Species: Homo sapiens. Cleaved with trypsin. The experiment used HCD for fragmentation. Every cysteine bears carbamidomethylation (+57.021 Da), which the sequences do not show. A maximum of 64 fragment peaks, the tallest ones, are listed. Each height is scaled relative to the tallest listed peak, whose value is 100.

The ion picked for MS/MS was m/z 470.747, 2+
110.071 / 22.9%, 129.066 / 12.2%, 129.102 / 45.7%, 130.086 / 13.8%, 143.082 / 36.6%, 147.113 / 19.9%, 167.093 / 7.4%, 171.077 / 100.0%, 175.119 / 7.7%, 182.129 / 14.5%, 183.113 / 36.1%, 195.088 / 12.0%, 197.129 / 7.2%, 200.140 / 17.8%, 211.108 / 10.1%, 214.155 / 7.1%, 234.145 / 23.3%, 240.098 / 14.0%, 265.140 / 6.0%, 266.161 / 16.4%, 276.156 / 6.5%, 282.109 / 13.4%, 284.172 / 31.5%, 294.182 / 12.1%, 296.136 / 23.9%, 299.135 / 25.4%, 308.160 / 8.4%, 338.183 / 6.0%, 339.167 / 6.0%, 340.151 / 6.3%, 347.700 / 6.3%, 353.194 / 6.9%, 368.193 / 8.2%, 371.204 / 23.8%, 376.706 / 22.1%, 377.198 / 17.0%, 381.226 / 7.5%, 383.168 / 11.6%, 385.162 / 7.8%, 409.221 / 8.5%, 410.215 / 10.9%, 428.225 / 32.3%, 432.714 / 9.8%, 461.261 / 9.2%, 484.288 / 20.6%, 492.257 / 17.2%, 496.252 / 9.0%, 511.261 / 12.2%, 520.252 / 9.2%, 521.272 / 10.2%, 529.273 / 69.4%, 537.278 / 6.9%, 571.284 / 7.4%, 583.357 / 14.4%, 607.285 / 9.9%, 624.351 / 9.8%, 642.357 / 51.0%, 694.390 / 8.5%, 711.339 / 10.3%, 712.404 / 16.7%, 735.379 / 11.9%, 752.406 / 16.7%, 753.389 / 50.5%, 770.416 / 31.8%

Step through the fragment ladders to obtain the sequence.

Given a precursor m/z of 470.747 and a charge of 2+, the neutral mass equals 939.479 Da.

In the y series, reading runs from the C-terminus and begins at water plus a proton (19.018):
y1 147.113: +128.095 = K
y2 234.145: +87.032 = S
y3 371.204: +137.059 = H
y4 428.225: +57.021 = G
y5 529.273: +101.048 = T
y6 642.357: +113.084 = L/I
y7 770.416: +128.059 = Q
Remainder from the last y ion to MH+: 170.07 = Q with the terminal +42.01

b-ion series, N-terminus onward, starting at 1.007 (a proton):
b1 171.077: +170.070 = Q with the terminal +42.01
b2 299.135: +128.058 = Q

[Acetyl]-QQLTGHSK, calculated mass 939.477 Da, is the peptide that was matched. Caveat: nothing in these steps tells L from I.

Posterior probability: 0.99
What each peak is: y1+ at 147.113 | y2+ at 234.145 | y3+ at 371.204 | y4+ at 428.225 | y5+ at 529.273 | y5++ at 265.140 | y6+ at 642.357 | y7+ at 770.416 | b1+ at 171.077 | b2+ at 299.135 | y1-H2O+ at 129.102 | y1-NH3+ at 130.086 | y3-H2O+ at 353.194 | y4-H2O+ at 410.215 | y5-H2O+ at 511.261 | y6-H2O+ at 624.351 | y7-H2O+ at 752.406 | y7-NH3+ at 753.389 | y7-H2O++ at 376.706 | y7-NH3++ at 377.198 | b2-NH3+ at 282.109 | a1+ at 143.082 | internal GH-CO at 167.093 | internal GH at 195.088 | internal TGH at 296.136 | internal TGHS at 383.168 | internal LTGH at 409.221 | Imm-H at 110.071